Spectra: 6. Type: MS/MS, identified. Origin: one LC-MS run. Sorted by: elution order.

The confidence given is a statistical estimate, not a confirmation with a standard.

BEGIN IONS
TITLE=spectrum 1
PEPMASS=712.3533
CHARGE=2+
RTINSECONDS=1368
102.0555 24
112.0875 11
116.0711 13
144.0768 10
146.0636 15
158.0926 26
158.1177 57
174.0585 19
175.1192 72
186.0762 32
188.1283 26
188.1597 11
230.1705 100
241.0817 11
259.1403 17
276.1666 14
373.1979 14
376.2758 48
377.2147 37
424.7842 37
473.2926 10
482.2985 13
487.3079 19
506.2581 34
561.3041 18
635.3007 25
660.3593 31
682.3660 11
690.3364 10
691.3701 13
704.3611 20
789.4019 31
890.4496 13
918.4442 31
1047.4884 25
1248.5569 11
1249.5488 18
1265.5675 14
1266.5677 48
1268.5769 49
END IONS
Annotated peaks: {"175.12": "y1 +R", "276.17": "y2 +T", "377.21": "y3 +T", "506.26": "y4 +E", "635.30": "y5 +E", "561.30": "y7(2+) +K(+229.16)E", "174.06": "b1 +(+42.01)-M", "660.36": "b3 +EK(+229.16)", "789.40": "b4 +E", "918.44": "b5 +E", "1047.49": "b6 +E", "158.09": "y1-NH3", "259.14": "y2-NH3", "146.06": "a1", "890.45": "a5", "102.06": "immonium E", "112.09": "immonium R-NH3", "230.17": "intact tag"}
Best hit: (+42.01)-MEK(+229.16)EEETTR
P(correct): 99%
Chemical formula: C55[13C]4H99N14[15N]O23S

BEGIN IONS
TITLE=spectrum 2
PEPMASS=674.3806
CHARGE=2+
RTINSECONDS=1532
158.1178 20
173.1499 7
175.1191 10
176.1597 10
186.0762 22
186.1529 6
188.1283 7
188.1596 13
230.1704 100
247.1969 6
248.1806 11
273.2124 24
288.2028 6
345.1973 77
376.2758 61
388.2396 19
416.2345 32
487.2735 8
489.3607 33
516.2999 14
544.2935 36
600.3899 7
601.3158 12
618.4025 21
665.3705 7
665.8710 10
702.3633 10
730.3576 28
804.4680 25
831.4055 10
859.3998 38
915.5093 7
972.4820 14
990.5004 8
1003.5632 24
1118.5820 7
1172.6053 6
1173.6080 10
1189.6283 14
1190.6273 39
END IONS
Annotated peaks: {"376.28": "y1 +K(+229.16)", "489.36": "y2 +L", "618.40": "y3 +E", "804.47": "y5 +GE", "1003.56": "y7 +AQ", "345.20": "b1 +(+229.16)-D", "416.23": "b2 +A", "544.29": "b3 +Q", "601.32": "b4 +G", "730.36": "b5 +E", "859.40": "b6 +E", "972.48": "b7 +L", "600.39": "y3-H2O", "388.24": "a2", "516.30": "a3", "702.36": "a5", "831.41": "a6", "665.37": "precursor-H2O(2+)", "665.87": "precursor-NH3(2+)", "230.17": "intact tag"}
Best hit: (+229.16)-DAQGEELK(+229.16)
P(correct): 99%
Chemical formula: C52[13C]8H100N12[15N]2O20

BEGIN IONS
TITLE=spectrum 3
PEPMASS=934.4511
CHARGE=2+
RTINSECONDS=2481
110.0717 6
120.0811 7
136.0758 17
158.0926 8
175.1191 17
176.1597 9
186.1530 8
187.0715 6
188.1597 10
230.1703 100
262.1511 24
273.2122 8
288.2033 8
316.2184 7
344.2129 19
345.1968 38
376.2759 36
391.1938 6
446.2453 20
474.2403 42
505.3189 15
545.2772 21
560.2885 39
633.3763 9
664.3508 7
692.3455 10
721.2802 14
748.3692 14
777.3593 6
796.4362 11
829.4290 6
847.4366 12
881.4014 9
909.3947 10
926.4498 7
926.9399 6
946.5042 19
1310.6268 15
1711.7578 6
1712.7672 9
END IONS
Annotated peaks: {"376.28": "y1 +K(+229.16)", "505.32": "y2 +E", "633.38": "y3 +Q", "796.44": "y4 +Y", "345.20": "b1 +(+229.16)-D", "474.24": "b2 +E", "545.28": "b3 +A", "692.35": "b4 +F", "909.39": "b6 +GC(+57.02)", "446.25": "a2", "664.35": "a4", "881.40": "a6", "120.08": "immonium F", "136.08": "immonium Y", "230.17": "intact tag"}
Best hit: (+229.16)-DEAFGC(+57.02)YYQEK(+229.16)
P(correct): 99%
Chemical formula: C78[13C]8H124N16[15N]2O26S

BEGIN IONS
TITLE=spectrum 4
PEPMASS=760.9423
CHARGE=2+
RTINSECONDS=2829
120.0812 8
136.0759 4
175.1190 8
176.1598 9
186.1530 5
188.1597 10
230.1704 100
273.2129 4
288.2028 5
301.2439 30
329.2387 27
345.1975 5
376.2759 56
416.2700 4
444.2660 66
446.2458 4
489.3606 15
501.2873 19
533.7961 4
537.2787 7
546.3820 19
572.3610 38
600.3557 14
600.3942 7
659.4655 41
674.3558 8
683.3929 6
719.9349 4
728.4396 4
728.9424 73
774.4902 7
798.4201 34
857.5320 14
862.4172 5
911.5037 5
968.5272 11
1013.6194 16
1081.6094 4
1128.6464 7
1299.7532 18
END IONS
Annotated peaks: {"376.28": "y1 +K(+229.16)", "489.36": "y2 +I", "546.38": "y3 +G", "659.47": "y4 +L", "774.49": "y5 +D", "329.24": "b1 +(+229.16)-V", "444.27": "b2 +D", "501.29": "b3 +G", "600.36": "b4 +V", "862.42": "b6 +M(+15.99)D", "857.53": "y6-CH4SO", "1013.62": "y8-CH4SO", "1128.65": "y9-CH4SO", "683.39": "b5-CH4SO", "798.42": "b6-CH4SO", "911.50": "b7-CH4SO", "968.53": "b8-CH4SO", "1081.61": "b9-CH4SO", "301.24": "a1", "416.27": "a2", "572.36": "a4", "728.94": "precursor-CH4SO(2+)", "230.17": "intact tag"}
Best hit: (+229.16)-VDGVM(+15.99)DLGIK(+229.16)
P(correct): 99%
Chemical formula: C61[13C]8H119N13[15N]2O20S

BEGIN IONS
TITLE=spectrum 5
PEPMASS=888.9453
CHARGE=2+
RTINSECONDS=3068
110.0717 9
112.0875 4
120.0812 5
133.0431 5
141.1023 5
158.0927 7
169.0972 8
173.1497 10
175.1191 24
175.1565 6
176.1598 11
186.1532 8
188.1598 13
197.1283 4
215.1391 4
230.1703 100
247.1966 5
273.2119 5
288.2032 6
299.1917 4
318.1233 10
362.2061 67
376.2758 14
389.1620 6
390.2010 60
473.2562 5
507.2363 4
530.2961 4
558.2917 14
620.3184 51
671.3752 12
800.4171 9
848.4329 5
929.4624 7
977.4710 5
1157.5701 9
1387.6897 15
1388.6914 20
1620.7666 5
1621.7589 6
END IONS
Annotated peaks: {"175.12": "y1 +R", "507.24": "y4 +TAC(+57.02)", "620.32": "y5 +L", "848.43": "y7 +LD", "977.47": "y8 +E", "1387.69": "y12", "390.20": "b1 +(+229.16)-C(+57.02)", "558.29": "b3 +PA", "671.38": "b4 +L", "800.42": "b5 +E", "929.46": "b6 +E", "1157.57": "b8 +LD", "158.09": "y1-NH3", "318.12": "y2-NH3", "389.16": "y3-NH3", "362.21": "a1", "530.30": "a3", "141.10": "int PA-CO", "169.10": "int PA", "197.13": "int LT-H2O", "215.14": "int LT", "112.09": "immonium R-NH3", "133.04": "immonium C(cam)", "230.17": "intact tag", "1388.69": "y12+i"}
Best hit: (+229.16)-C(+57.02)PALEELDLTAC(+57.02)R
P(correct): 99%
Chemical formula: C71[13C]4H126N19[15N]O25S2

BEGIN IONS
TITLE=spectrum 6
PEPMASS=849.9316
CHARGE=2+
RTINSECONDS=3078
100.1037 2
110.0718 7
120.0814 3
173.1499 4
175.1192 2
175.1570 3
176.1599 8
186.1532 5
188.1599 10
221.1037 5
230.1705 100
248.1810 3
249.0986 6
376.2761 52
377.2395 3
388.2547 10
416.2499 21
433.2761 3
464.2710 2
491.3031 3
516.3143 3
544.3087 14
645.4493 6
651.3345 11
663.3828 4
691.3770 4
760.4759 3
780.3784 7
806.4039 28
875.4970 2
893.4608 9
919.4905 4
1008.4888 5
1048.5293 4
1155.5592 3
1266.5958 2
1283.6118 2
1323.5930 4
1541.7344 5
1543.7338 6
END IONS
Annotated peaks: {"376.28": "y1 +K(+229.16)", "491.30": "y2 +D", "651.33": "y3 +C(+57.02)", "780.38": "y4 +E", "893.46": "y5 +I", "1008.49": "y6 +D", "1155.56": "y7 +F", "1283.61": "y8 +Q", "416.25": "b1 +(+229.16)-W", "544.31": "b2 +Q", "691.38": "b3 +F", "806.40": "b4 +D", "919.49": "b5 +I", "1048.53": "b6 +E", "1323.59": "b8 +C(+57.02)D", "1266.60": "y8-NH3", "388.25": "a1", "516.31": "a2", "663.38": "a3", "120.08": "immonium F", "230.17": "intact tag"}
Best hit: (+229.16)-WQFDIEC(+57.02)DK(+229.16)
P(correct): 99%
Chemical formula: C71[13C]8H117N15[15N]2O22S

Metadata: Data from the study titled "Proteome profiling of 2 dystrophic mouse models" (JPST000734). The sample analysed here came from Mus musculus. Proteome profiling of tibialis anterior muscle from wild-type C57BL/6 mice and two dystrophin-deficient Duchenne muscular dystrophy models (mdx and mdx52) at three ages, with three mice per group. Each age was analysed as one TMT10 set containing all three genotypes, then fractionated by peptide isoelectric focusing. Experimental condition: strain: C57BL/6 background; material: tibialis anterior muscle; health: mixed: healthy and Duchenne muscular dystrophy models; multiplexed genotypes: wild type, mdx, mdx52 (3 mice each); fraction: IEF fraction 23. Proteins were cut into peptides with trypsin. Instrument = Q Exactive; fragmentation = HCD.